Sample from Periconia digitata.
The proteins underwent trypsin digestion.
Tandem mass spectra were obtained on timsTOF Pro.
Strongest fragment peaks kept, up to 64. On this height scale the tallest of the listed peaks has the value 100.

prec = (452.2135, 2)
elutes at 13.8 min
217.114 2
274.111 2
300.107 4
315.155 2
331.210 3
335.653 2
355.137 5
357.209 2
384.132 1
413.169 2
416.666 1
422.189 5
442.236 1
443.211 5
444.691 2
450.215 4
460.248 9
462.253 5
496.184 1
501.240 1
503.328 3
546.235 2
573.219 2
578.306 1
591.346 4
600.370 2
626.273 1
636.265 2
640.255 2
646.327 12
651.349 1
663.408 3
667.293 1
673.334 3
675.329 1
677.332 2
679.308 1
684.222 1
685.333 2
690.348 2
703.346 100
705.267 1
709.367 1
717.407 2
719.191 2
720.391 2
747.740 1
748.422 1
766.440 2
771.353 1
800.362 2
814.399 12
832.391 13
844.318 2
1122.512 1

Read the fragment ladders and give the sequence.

The precursor sits at m/z 452.2135 with charge 2+, so the neutral mass is 902.412 Da.

y series read C-terminus first; origin at water plus a proton (19.018):
y? 331.210: +312.192 = possibly R + R
y? 460.248: +129.038 = E
y? 646.327: +186.079 = W
y? 703.346: +57.019 = G
y? 832.391: +129.045 = E
Subtracting the last y ion from MH+: 71.03 = A

Reading, N- to C-terminus: AEGWE(312.192 Da) (unresolved stretches are given as masses).

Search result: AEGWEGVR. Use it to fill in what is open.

Gap 312.192 -> GVR (312.191)
The whole peptide comes to 902.425 Da, against 902.412 measured.

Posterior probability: 99%
Labelled peaks:
331.210,y3
460.248,y4
646.327,y5
703.346,y6
832.391,y7
573.219,b5
442.236,y4-H2O
315.155,y5-NH3^2
685.333,y6-H2O
443.211,precursor-H2O^2